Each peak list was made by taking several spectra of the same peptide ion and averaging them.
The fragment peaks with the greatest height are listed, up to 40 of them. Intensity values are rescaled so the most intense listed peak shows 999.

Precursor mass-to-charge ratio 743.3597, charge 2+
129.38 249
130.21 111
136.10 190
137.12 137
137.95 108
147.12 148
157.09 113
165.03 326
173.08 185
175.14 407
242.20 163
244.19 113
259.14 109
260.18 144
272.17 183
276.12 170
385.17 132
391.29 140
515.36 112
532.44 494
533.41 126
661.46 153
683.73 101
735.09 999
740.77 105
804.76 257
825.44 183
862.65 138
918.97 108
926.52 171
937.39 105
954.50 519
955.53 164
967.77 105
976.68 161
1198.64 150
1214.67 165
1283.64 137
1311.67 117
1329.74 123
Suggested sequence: RDYFNEEPFLR (prob. 0.99)
Mods: none
Intensity explained: 46%
Residues the ladder does not order: Y3-E6, P8-F9
Explained peaks: 136.10 Imm-Y; 175.14 y1+; 244.19 a2+; 272.17 b2+; 515.36 y4-NH3+; 532.44 y4+; 533.41 y4+ isotope; 661.46 y5+; 825.44 b6+; 926.52 a7+; 937.39 b7-NH3+; 954.50 b7+; 955.53 b7+ isotope; 1198.64 b9+; 1214.67 y9+; 1283.64 a10+; 1311.67 b10+; 1329.74 y10+

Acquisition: Species: Zea mays. Fragmentation | HCD. MS2 resolution: low (0.5 m/z tolerance).